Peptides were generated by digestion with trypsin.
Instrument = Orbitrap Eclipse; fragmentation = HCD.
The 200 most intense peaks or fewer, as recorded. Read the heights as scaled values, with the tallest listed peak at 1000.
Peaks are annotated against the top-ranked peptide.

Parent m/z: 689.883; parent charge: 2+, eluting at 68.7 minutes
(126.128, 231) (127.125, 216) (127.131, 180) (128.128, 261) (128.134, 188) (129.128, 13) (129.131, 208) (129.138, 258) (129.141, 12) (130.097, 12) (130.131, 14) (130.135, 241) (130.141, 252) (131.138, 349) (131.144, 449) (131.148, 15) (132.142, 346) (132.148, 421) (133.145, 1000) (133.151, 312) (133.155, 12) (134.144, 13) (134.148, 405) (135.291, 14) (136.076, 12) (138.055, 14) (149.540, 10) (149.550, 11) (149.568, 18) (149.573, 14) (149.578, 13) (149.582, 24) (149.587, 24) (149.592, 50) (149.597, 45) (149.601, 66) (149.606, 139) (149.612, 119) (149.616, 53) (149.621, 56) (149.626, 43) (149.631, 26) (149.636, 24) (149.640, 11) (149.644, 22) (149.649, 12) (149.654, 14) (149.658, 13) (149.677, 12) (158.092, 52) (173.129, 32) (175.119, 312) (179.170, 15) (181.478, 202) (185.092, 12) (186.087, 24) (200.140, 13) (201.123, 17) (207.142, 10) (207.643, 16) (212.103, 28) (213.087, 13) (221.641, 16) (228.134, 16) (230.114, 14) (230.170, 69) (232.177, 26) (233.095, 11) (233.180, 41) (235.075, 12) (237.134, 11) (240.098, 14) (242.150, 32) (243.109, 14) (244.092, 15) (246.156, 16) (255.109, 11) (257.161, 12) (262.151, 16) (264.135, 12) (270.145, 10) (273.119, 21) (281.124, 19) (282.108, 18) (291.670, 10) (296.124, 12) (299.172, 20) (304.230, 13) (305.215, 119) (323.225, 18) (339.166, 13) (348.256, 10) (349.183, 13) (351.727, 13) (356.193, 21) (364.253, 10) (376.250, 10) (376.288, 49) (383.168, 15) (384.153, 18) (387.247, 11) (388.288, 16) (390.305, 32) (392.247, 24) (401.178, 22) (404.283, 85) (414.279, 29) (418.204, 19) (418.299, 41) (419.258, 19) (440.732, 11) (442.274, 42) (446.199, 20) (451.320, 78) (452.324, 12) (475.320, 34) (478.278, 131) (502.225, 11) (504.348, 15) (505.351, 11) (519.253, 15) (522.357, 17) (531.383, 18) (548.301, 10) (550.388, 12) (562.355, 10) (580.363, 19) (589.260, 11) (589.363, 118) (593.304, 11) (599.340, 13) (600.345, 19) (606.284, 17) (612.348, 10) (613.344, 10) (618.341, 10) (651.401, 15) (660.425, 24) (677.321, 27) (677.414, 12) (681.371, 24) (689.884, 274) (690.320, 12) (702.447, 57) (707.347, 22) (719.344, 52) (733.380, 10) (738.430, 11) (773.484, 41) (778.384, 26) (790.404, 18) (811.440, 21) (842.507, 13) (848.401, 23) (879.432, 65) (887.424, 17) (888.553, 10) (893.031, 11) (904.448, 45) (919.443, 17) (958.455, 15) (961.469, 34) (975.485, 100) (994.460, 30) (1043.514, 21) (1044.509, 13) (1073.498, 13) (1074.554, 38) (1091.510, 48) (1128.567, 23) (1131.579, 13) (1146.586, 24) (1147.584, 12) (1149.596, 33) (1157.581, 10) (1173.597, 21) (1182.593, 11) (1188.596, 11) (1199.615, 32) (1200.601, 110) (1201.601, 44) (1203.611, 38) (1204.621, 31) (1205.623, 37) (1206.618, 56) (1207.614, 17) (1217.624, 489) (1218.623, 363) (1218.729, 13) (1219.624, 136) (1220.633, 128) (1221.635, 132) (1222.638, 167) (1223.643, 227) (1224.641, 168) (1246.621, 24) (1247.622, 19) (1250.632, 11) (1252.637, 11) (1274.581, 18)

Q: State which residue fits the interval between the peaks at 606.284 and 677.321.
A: Gap: 71.037 | Match: alanine (A) | Residue mass: 71.037

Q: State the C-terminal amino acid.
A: Arginine, R.

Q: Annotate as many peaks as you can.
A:
175.119	y1
418.204	y3
519.253	y4
606.284	y5
677.321	y6
339.166	y6++
790.404	y7
904.448	y8
975.485	y9
404.283	b1
475.320	b2
589.363	b3
702.447	b4
773.484	b5
158.092	y1-NH3
273.119	y2-NH3
401.178	y3-NH3
502.225	y4-NH3
589.260	y5-NH3
887.424	y8-NH3
958.455	y9-NH3
842.507	b6-H2O
376.288	a1
681.371	precursor-NH3++
689.884	precursor++
299.172	int(ANI)
305.215	intact tag
126.128	tag reporter
127.125	tag reporter
127.131	tag reporter
128.128	tag reporter
128.134	tag reporter
129.128	tag reporter
129.131	tag reporter
129.138	tag reporter
129.141	tag reporter
130.131	tag reporter
130.135	tag reporter
130.141	tag reporter
131.138	tag reporter
131.144	tag reporter
131.148	tag reporter
132.142	tag reporter
132.148	tag reporter
133.145	tag reporter
133.151	tag reporter
133.155	tag reporter
134.144	tag reporter
134.148	tag reporter

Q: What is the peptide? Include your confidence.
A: [+304.2071]-VANIASTQDR (99%)